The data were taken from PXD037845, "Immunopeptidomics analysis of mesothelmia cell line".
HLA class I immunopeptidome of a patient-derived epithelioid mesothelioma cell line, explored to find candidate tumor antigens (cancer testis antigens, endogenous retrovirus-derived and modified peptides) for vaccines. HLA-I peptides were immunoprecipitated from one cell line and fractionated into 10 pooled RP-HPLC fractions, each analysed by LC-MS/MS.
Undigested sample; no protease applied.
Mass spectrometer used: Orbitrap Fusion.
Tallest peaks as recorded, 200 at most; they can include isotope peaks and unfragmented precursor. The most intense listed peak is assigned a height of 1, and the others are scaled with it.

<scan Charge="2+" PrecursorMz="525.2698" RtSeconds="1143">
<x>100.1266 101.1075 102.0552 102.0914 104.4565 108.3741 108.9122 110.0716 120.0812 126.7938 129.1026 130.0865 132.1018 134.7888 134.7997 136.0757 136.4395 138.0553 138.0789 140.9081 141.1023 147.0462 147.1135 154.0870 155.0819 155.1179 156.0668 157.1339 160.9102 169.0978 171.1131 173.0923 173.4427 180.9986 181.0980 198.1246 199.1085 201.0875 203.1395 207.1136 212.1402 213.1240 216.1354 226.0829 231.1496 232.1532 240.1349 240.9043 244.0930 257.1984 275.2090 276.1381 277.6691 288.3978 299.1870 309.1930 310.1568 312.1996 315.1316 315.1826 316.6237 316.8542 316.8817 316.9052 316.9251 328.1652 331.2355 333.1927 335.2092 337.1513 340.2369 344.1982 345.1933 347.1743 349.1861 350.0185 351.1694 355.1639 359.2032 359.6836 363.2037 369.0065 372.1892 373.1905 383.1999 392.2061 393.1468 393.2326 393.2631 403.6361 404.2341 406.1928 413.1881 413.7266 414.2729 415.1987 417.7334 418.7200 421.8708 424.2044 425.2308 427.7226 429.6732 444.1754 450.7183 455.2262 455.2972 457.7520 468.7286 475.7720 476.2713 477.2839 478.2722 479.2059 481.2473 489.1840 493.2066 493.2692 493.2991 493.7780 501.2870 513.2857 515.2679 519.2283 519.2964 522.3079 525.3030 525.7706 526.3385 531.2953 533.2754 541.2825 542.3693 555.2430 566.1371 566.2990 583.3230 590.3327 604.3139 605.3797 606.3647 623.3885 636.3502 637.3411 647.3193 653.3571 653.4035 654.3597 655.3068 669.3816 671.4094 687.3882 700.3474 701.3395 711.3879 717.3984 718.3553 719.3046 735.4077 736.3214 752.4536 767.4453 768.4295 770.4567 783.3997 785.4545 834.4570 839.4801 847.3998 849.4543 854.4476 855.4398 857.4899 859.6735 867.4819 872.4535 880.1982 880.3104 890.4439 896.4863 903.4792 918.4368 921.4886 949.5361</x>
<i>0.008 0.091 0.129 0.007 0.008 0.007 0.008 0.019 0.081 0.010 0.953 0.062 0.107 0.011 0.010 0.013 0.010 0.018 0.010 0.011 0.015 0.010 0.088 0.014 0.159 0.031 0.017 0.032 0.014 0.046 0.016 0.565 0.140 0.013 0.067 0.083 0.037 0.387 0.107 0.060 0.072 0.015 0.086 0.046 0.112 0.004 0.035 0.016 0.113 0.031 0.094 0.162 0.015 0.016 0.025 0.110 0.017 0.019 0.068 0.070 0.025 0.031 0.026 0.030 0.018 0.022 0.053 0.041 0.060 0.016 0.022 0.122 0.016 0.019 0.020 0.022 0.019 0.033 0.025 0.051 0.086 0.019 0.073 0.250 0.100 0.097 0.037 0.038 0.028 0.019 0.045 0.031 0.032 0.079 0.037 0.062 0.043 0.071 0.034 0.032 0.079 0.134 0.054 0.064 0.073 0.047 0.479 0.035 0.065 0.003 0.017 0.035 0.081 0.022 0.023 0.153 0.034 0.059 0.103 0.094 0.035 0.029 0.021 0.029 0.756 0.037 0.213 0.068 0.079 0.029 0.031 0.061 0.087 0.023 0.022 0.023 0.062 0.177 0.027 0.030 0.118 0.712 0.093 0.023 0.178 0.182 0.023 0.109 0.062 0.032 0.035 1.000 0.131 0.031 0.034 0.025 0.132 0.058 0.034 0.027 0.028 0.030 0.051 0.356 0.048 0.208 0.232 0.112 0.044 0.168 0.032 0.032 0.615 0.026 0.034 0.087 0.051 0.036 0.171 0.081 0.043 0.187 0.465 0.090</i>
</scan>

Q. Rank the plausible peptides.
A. AENEKM(ox)KAI - 99%

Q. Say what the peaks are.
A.
101.11: imm K
102.06: imm E
132.10: y1
173.09: a2
201.09: b2
203.14: y2
315.13: b3
331.24: y3
359.20: y6-H2O++
393.23: y7-CH4SO++
414.27: y4-CH4SO
415.20: b7-H2O++
424.20: b7++
425.23: y7++
444.18: b4
450.72: b8-H2O++
478.27: y4
493.27: p-CH4SO++
542.37: y5-CH4SO
555.24: b5-NH3
606.36: y5
655.31: b6-CH4SO
671.41: y6-CH4SO
717.40: y6-H2O
719.30: b6
735.41: y6
783.40: b7-CH4SO
785.45: y7-CH4SO
847.40: b7
849.45: y7
890.44: a8
918.44: b8

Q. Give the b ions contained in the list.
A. b2, b3, b4, b6, b7 and b8.